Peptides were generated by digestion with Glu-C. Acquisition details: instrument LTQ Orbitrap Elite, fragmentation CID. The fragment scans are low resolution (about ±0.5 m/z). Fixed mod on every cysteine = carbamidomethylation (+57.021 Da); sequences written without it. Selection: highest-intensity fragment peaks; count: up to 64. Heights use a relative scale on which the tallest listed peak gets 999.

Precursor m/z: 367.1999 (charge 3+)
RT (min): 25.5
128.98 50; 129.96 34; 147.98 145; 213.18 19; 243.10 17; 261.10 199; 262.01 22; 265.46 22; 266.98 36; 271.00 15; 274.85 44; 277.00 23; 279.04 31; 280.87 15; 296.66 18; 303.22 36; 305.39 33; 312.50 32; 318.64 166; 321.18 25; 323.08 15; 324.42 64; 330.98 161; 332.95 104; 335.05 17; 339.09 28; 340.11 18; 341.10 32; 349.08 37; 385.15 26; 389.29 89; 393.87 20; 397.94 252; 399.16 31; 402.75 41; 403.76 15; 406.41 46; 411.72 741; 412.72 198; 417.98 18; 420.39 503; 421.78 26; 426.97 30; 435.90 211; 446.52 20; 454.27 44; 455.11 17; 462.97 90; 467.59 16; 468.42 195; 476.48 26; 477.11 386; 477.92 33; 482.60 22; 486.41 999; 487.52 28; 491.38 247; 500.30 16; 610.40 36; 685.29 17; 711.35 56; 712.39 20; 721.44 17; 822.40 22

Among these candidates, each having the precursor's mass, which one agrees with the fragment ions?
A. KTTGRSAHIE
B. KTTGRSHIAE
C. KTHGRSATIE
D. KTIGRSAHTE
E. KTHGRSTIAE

(A)

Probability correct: 99%
Peak labels:
  147.98 y(1)+
  261.10 y(2)+
  330.98 b(3)+
  385.15 y(7)++
  397.94 y(3)+
  420.39 b(8)++
  435.90 y(8)++
  477.11 b(9)++
  486.41 y(9)++